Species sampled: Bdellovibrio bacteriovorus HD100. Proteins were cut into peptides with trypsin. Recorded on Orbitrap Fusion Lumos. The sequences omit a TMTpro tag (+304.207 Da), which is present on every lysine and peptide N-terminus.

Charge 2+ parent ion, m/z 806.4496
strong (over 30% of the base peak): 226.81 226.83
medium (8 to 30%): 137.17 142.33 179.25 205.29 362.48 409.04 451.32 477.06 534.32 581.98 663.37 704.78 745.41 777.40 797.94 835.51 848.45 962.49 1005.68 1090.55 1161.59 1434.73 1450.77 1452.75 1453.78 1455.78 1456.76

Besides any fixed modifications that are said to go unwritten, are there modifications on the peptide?
No, none.

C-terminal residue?
K (lysine).

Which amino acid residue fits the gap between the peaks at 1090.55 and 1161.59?
gap=71.04; residue=alanine (A); residue mass=71.04

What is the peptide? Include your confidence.
SAAENANQAK
Confidence: confident

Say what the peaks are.
451.32 [y1], 534.32 [b3], 663.37 [b4], 777.40 [b5], 797.94 [p-NH3^2], 835.51 [y5], 848.45 [b6], 962.49 [b7], 1090.55 [b8], 1161.59 [b9]

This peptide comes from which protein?
histidine kinase (Bd1828, Q6MM20), residues 340 to 349.

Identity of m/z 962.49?
You are looking at b7 at m/z 962.49, which corresponds to the first 7 residues (SAAENAN), charge 1+.